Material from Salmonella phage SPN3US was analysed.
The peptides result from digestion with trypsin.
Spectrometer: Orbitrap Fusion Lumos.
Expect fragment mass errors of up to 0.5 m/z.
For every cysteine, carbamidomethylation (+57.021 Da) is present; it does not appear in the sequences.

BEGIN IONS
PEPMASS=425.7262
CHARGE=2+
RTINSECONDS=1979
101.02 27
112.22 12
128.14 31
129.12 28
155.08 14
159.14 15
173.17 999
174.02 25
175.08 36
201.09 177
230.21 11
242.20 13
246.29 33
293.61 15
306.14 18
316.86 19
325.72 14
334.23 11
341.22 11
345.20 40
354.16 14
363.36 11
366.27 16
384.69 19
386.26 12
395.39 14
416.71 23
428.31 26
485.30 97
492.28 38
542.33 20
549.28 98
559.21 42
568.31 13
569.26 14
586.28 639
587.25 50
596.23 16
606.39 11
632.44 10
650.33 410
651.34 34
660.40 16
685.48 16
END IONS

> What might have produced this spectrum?
#1 TVTGM[Oxidation]VAR, probability 99%

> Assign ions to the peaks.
{"173.17": "a2+", "175.08": "y1+", "201.09": "b2+", "246.29": "y2+", "345.20": "y3+", "416.71": "precursor-H2O++", "492.28": "y4+", "549.28": "y5+", "650.33": "y6+", "651.34": "y6+ isotope"}

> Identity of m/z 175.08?
The ion y1+ accounts for m/z 175.08: the last residue (R), charge 1+.

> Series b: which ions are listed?
b2.

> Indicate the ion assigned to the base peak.
That's a2+ at m/z 173.17, in other words the first 2 residues (TV), charge 1+, minus CO.